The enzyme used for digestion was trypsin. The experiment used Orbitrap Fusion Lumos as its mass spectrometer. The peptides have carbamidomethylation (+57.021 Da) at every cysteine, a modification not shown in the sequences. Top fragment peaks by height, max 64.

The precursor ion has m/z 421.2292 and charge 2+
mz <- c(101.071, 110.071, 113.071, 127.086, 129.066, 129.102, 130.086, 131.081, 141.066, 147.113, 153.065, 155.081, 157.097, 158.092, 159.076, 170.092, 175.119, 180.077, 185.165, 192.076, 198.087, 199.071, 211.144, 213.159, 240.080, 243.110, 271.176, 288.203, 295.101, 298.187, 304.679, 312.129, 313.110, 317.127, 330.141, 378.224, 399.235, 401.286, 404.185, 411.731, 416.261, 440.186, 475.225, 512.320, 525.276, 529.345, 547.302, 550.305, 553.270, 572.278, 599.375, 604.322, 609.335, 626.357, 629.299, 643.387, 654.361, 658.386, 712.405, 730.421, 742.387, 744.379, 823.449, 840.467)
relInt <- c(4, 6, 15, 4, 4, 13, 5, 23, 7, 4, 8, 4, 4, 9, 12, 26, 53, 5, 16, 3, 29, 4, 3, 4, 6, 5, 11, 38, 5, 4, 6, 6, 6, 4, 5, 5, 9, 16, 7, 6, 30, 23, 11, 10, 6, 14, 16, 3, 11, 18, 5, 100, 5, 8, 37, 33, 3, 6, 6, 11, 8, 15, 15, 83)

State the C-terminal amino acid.
Arginine, symbol R.

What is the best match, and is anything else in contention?
[Gln->pyro-Glu]-QSNQILR (confident, 99%)

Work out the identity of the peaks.
y1 (175.119) | y2 (288.203) | y3 (401.286) | y4 (529.345) | y5 (643.387) | y6 (730.421) | b2 (199.071) | b3 (313.110) | y1-NH3 (158.092) | y2-NH3 (271.176) | y4-NH3 (512.320) | y5-NH3 (626.357) | y6-H2O (712.405) | b3-H2O (295.101) | int. SNQ-H2O (312.129) | int. SNQ (330.141) | imm. Q (101.071)

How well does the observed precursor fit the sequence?
Calculation gives m/z 421.2300, hence an error of -1.8 ppm.

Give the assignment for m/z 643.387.
The ion observed at m/z 643.387 is y5. It represents the last 5 residues (NQILR), charge 1+.

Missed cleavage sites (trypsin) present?
No missed cleavages.

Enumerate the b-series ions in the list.
b2 and b3.